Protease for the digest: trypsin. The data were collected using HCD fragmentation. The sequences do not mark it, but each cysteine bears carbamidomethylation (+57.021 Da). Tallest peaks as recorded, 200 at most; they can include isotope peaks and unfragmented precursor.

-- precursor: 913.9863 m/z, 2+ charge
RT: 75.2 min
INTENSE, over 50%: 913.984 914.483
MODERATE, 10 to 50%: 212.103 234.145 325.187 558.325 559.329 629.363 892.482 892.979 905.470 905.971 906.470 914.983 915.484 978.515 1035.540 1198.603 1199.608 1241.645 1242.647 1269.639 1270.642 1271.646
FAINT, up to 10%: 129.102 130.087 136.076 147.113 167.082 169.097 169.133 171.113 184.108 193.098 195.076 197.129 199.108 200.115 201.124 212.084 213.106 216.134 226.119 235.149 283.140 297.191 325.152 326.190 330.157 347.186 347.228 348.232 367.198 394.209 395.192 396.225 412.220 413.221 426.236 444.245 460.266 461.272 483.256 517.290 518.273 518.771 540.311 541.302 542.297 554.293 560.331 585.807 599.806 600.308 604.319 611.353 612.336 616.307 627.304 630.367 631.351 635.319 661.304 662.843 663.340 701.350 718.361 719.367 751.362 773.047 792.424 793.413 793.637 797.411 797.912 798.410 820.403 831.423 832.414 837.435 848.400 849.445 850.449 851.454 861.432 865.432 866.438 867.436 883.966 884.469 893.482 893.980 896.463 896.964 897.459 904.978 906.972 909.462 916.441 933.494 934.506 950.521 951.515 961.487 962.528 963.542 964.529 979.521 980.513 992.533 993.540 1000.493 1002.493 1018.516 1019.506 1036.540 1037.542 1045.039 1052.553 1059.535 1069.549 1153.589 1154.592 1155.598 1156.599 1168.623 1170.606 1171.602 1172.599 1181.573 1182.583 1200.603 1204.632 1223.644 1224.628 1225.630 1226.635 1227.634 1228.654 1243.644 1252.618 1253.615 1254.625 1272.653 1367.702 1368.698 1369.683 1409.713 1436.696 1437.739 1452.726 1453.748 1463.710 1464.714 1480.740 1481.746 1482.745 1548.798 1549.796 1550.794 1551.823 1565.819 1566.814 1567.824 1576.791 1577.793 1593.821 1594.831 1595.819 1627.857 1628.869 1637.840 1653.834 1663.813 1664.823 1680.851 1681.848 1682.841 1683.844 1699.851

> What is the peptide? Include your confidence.
[Carbamyl]-RFLGSGGFIGYAPNLSK, probability 99%

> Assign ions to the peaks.
y1+ (147.113) | y2+ (234.145) | y3+ (347.228) | y4+ (461.272) | y5+ (558.325) | y6+ (629.363) | y7+ (792.424) | y8+ (849.445) | y9+ (962.528) | y12+ (1223.644) | y14+ (1367.702) | y16+ (1627.857) | b1+ (200.115) | b2+ (347.186) | b3+ (460.266) | b4+ (517.290) | b5+ (604.319) | b7+ (718.361) | b8+ (865.432) | b9+ (978.515) | b10+ (1035.540) | b10++ (518.273) | b11+ (1198.603) | b11++ (599.806) | b12+ (1269.639) | b12++ (635.319) | b14+ (1480.740) | b15+ (1593.821) | b15++ (797.411) | b16+ (1680.851) | y1-H2O+ (129.102) | y1-NH3+ (130.087) | y2-H2O+ (216.134) | y4-NH3+ (444.245) | y5-H2O+ (540.311) | y5-NH3+ (541.302) | y6-H2O+ (611.353) | y8-NH3+ (832.414) | b2-NH3+ (330.157) | b8-NH3+ (848.400) | b9-NH3+ (961.487) | b10-NH3+ (1018.516) | b11-NH3+ (1181.573) | b12-NH3+ (1252.618) | b14-NH3+ (1463.710) | b15-NH3+ (1576.791) | b16-NH3+ (1663.813) | a8+ (837.435) | a9+ (950.521) | a11+ (1170.606) | a12+ (1241.645) | a15+ (1565.819) | precursor-H2O++ (904.978) | precursor-NH3++ (905.470) | precursor++ (913.984) | internal AP (169.097) | internal LG (171.113) | internal PN-CO (184.108) | internal LS (201.124) | internal PN (212.103) | internal APN (283.140) | internal PNL (325.187) | internal APNL (396.225) | internal PNLS (412.220) | imm Y (136.076) | internal PN 13C (213.106) | y2+ 13C (235.149) | internal PNL 13C (326.190) | y3+ 13C (348.232) | internal PNLS 13C (413.221) | b10++ 13C (518.771) | y5+ 13C (559.329) | y5+ 13C2 (560.331) | b11++ 13C (600.308) | y6+ 13C (630.367) | b7+ 13C (719.367) | y8+ 13C (850.449) | y8+ 13C2 (851.454) | b8+ 13C (866.438) | b8+ 13C2 (867.436) | precursor-NH3++ 13C (905.971) | precursor-NH3++ 13C2 (906.470) | precursor-NH3++ 13C3 (906.972) | precursor++ 13C (914.483) | precursor++ 13C2 (914.983) | precursor++ 13C3 (915.484) | b9+ 13C (979.521) | b10+ 13C (1036.540) | b10+ 13C2 (1037.542) | a11+ 13C (1171.602) | a11+ 13C2 (1172.599) | b11-NH3+ 13C (1182.583) | b11+ 13C (1199.608) | b11+ 13C2 (1200.603) | a12+ 13C (1242.647) | a12+ 13C2 (1243.644) | b12-NH3+ 13C (1253.615) | b12-NH3+ 13C2 (1254.625) | b12+ 13C (1270.642) | b12+ 13C2 (1271.646) | b12+ 13C3 (1272.653) | y14+ 13C (1368.698) | b14-NH3+ 13C (1464.714) | b14+ 13C (1481.746) | b14+ 13C2 (1482.745) | a15+ 13C (1566.814) | a15+ 13C2 (1567.824) | b15-NH3+ 13C (1577.793) | b15+ 13C (1594.831) | b16-NH3+ 13C (1664.823) | b16+ 13C (1681.848) | b16+ 13C2 (1682.841) | b16+ 13C3 (1683.844)

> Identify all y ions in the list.
y1, y2, y3, y4, y5, y6, y7, y8, y9, y12, y14 and y16.

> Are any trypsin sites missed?
The chain stayed uncut after R1, which makes 1.